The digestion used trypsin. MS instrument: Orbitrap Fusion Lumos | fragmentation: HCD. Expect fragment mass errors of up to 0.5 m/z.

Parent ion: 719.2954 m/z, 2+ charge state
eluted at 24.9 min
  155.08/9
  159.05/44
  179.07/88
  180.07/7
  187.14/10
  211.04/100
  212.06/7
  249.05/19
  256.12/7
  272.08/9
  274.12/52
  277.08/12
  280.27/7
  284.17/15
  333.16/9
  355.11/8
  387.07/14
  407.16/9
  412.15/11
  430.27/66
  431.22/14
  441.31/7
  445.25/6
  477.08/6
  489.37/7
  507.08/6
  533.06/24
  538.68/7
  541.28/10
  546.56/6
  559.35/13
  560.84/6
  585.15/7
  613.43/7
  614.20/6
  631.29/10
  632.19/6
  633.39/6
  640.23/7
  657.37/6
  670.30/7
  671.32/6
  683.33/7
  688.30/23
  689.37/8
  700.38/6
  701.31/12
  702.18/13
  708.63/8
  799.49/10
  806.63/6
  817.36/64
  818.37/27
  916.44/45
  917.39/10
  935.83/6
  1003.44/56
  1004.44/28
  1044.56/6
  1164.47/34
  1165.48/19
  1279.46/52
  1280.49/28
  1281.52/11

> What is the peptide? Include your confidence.
- SADC[Carboxymethyl]SVEEEPWK (high, 99%)

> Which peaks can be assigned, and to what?
* 333.16 = y2
* 430.27 = y3
* 559.35 = y4
* 688.30 = y5
* 817.36 = y6
* 916.44 = y7
* 1003.44 = y8
* 1164.47 = y9
* 1279.46 = y10
* 640.23 = y10²⁺
* 274.12 = b3
* 412.15 = y3-H2O
* 541.28 = y4-H2O
* 670.30 = y5-H2O
* 631.29 = y10-H2O²⁺
* 256.12 = b3-H2O
* 407.16 = a4
* 431.22 = y3 isotope
* 689.37 = y5 isotope
* 818.37 = y6 isotope
* 917.39 = y7 isotope
* 1004.44 = y8 isotope
* 1165.48 = y9 isotope
* 1280.49 = y10 isotope